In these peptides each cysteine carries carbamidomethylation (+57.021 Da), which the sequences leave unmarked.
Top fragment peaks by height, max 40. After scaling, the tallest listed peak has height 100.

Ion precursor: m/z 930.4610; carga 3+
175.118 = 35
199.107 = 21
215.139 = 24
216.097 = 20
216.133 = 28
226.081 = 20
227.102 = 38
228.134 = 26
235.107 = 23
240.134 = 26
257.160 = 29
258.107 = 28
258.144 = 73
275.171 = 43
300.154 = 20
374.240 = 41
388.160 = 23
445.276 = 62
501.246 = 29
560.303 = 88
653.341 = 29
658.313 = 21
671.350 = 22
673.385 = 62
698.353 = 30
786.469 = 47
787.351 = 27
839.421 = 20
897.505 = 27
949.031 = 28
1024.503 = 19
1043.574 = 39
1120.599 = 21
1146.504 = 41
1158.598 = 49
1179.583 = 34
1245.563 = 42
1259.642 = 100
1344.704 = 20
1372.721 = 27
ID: SKENAQENTSGVTALTDEQLLDAVQK (secure, 99%)
PTMs: none | Theoretical neutral mass: 2788.3727 Da | Precursor mass error: -4.1 ppm | Intensity explained: 70% | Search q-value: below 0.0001 | From protein: Hypothetical lipoprotein (Fjoh_3523, A5FE34) | Position in protein: 22-47 | Precursor neutral mass: 2788.361 Da | Residues whose order the peaks leave open: S1-K2, E3-Q6, N8-G11, T13-A14, E18-Q19, Q25-K26
Fragment assignments:
mz,ion
275.171,y2
374.240,y3
445.276,y4
560.303,y5
673.385,y6
786.469,y7
1043.574,y9
1158.598,y10
1259.642,y11
1372.721,y12
216.133,b2
658.313,b6
787.351,b7
1146.504,b11
1245.563,b12
257.160,y2-18
258.144,y2-17
897.505,y8-17
199.107,b2-17
215.139,int LT
216.097,int NT
228.134,int VQ
258.107,int QE
300.154,int LDA

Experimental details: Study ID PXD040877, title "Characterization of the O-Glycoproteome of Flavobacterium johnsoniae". The sample comes from Flavobacterium johnsoniae UW101. The sample: strain: UW101; extract: SDS-PAGE gel bands, trypsin digest. Digest: trypsin. Acquisition instrument: Orbitrap Fusion Lumos.